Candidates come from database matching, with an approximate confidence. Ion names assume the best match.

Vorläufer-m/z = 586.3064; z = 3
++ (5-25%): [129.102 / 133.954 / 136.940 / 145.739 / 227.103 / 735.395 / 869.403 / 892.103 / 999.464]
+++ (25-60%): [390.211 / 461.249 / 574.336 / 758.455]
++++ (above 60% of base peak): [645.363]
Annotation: 390.211 is y(4) | 461.249 is y(5) | 574.336 is y(6) | 758.455 is y(8) | 999.464 is b(9) | 227.103 is internal PE
Sequences that fit:
1. WVGGPEMELIAIATGGR	probable, 90%
Modified residues: none | Calculated monoisotopic mass: 1755.8978 Da | Matched intensity: 54% | Bond coverage: 4 of 16 | Observed mass: 1755.897 Da | Order taken from the database: W1-L9, I10-A11, T14-R17

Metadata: Species in the dataset: Spodoptera frugiperda and Trichoplusia ni. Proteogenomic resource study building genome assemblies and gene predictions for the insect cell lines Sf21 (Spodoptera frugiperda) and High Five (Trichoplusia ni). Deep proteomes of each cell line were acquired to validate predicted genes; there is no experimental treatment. Proteins were proteolysed with trypsin. These are deconvoluted peaks, so an ion of higher charge, the precursor included, can appear at its 1+ m/z.